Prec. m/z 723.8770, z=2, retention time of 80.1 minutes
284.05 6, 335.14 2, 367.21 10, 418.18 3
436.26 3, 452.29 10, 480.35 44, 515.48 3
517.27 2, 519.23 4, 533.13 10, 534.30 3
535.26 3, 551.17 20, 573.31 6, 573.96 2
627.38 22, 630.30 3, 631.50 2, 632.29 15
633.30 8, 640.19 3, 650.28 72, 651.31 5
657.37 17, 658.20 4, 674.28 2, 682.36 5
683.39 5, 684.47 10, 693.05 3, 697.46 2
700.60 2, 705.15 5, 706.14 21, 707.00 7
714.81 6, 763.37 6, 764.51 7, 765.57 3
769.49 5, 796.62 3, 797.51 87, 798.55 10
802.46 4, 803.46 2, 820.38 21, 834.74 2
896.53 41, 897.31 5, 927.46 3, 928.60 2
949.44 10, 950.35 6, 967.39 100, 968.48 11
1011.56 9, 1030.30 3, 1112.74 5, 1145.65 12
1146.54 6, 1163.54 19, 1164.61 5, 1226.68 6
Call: LGIPVFGIVDTNSD
Confidence: 99%
Molecular formula: C65H103N15O22; Calculated mass: 1445.7402 Da; Explained intensity: 75%; Bond coverage: 9 of 13; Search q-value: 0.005; Observed mass: 1445.739 Da; Stretches of unproven order: L1-I3, P4-V5, S13-D14
Fragment ions: 335.14: y3; 436.26: y4; 551.17: y5; 650.28: y6; 763.37: y7; 820.38: y8; 967.39: y9; 1163.54: y11; 284.05: b3; 480.35: b5; 627.38: b6; 684.47: b7; 797.51: b8; 896.53: b9; 1011.56: b10; 1112.74: b11; 1226.68: b12; 418.18: y4-H2O; 533.13: y5-H2O; 632.29: y6-H2O; 949.44: y9-H2O; 452.29: a5; 769.49: a8; 534.30: y5-H2O isotope; 651.31: y6 isotope; 798.55: b8 isotope; 968.48: y9 isotope; 1164.61: y11 isotope

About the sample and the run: The sample was digested using trypsin. Instrument: LTQ Orbitrap Velos (fragmentation by CID). Expect fragment mass errors of up to 0.5 m/z.